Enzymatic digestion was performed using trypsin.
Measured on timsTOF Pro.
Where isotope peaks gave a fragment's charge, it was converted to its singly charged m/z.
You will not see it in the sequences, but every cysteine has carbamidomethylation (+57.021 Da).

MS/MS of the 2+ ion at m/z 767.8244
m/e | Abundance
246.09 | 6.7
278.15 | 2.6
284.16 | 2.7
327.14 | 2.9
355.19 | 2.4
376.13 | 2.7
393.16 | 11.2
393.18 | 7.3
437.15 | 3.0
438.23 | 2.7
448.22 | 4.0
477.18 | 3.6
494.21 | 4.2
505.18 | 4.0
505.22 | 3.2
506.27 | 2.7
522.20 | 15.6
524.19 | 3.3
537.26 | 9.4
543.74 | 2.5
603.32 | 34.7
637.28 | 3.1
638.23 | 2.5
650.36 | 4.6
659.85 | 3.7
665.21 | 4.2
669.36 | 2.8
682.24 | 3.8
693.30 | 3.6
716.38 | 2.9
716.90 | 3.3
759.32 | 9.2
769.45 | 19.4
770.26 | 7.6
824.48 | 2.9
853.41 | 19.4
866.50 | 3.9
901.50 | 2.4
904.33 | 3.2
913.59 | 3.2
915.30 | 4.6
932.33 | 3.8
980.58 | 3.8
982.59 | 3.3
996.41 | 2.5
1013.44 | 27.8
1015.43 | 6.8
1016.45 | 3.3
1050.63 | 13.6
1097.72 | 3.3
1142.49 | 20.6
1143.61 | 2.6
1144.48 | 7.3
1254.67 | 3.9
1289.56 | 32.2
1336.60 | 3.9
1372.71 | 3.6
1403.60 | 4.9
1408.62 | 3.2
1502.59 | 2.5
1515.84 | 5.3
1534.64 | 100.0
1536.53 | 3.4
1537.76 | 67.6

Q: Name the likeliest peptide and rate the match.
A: MNFECSYPLDMK
Estimated probability: 0.99
Alternatives: nothing close

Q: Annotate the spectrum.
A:
- b2, 246.09
- y2, 278.15
- b3-NH3, 376.13
- b3, 393.16
- y3, 393.18
- int FEC, 437.15
- b4-NH3, 505.18
- y4, 506.27
- b4, 522.20
- y5, 603.32
- b5-NH3, 665.21
- b5, 682.24
- y11-H2O 2+, 693.30
- prec-NH3 2+, 759.32
- y7, 853.41
- a7, 904.33
- b7-NH3, 915.30
- b7, 932.33
- y8-NH3, 996.41
- y8, 1013.44
- y9, 1142.49
- y10, 1289.56
- y11, 1403.60
- prec, 1534.64

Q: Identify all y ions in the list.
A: y2, y3, y4, y5, y7, y8, y9, y10 and y11.

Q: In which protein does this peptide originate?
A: Uromodulin (Umod, Q91X17), residues 422 to 433.

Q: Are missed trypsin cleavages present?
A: Zero missed sites.